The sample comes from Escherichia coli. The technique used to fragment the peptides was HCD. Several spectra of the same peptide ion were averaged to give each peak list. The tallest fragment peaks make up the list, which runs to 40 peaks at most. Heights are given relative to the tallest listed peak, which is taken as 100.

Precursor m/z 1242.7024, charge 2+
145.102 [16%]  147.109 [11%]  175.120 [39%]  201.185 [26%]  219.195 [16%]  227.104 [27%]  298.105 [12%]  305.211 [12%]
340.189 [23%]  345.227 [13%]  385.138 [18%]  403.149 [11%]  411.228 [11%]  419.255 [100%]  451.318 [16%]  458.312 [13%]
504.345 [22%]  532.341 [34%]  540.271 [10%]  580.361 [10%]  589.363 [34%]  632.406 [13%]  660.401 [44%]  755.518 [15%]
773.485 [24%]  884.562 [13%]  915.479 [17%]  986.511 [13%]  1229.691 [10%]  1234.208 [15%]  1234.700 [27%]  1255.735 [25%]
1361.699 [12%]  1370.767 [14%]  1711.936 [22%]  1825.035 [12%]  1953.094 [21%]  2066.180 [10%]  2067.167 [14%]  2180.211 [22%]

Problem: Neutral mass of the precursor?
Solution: That works out to 2483.390 Da: (m/z − 1.00728) × 2.

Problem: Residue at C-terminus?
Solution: R, that is, arginine.

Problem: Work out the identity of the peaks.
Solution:
ion	m/z
y1 +R	175.12
y3 +AV	345.23
y4 +L	458.31
y7 +LAI	755.52
y8 +E	884.56
y11 +ELE	1255.74
y12 +D	1370.77
y15 +NNL	1711.94
y16 +I	1825.04
y18 +GA	1953.09
y19 +L	2066.18
b1 +[iTRAQ8plex]-N	419.26
b2 +L	532.34
b3 +G	589.36
b4 +A	660.40
b5 +I	773.49
b9	1229.69
a2	504.35
a4	632.41
precursor-NH3++	1234.21
cleaved tag	305.21
precursor-NH3++ iso1	1234.70
y19 iso1	2067.17

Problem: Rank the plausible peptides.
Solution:
* [iTRAQ8plex]-NLGAINNLDELEELAILAVR: secure

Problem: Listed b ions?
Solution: b1, b2, b3, b4, b5 and b9.

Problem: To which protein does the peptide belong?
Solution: Ribonucleoside-diphosphate reductase 1 subunit alpha (nrdA, P00452), residues 468 to 487.